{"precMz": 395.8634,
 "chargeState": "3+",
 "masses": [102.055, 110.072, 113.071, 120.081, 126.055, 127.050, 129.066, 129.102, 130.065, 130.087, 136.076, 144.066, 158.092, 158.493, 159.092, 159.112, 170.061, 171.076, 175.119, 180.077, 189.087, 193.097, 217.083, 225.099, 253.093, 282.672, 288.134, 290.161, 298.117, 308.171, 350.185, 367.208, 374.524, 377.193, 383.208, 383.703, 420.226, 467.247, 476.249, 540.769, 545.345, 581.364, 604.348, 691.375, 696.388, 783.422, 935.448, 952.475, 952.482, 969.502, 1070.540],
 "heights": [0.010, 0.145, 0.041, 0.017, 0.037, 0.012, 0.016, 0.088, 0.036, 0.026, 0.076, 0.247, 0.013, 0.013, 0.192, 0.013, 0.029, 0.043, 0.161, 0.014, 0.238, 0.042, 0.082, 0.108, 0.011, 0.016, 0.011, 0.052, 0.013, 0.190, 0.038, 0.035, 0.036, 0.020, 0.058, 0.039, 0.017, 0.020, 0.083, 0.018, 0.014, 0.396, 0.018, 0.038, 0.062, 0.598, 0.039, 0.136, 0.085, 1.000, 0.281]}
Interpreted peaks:
175.119  y_1 +R
581.364  y_4 +HIR
696.388  y_5 +D
783.422  y_6 +S
969.502  y_7 +W
1070.540  y_8 +T
217.083  b_2 +DT
158.092  y_1-NH3
282.672  y_4-NH3²⁺
383.208  y_6-H2O²⁺
383.703  y_6-NH3²⁺
952.475  y_7-NH3
476.249  y_7-H2O²⁺
189.087  a_2
225.099  internal-DH-CO
253.093  internal-DH
288.134  internal-TW
110.072  imm. H
159.092  imm. W
Leading candidate: DTWSDHIRR 0.99
Mods: none; Chemical formula: C50H76N18O16; Calculated mass: 1184.5687 Da; Precursor error: -0.3 ppm; Matched intensity: 72%; Backbone bonds with an ion: 6 of 8; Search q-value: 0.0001; From protein: Oxygen-insensitive NADPH nitroreductase (nfsA, P17117); Position in protein: 210-218; Organism: Escherichia coli; Observed mass: 1184.568 Da

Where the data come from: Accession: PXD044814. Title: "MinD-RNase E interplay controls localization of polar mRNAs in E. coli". The biological source of the sample is Escherichia coli. Minicells purified and lysed; anti-GFP pull-down of MS2-GFP-bound mRNA-protein complexes; on-bead trypsin digestion, C18 stage tips; nano-UPLC (Easy-nLC1000) 240-min gradient on Q Exactive Plus, HCD; MaxQuant/Perseus analysis. The proteins had been digested by trypsin. Instrument used: Q Exactive Plus. Charge deconvolution was applied to those fragments whose charge was readable.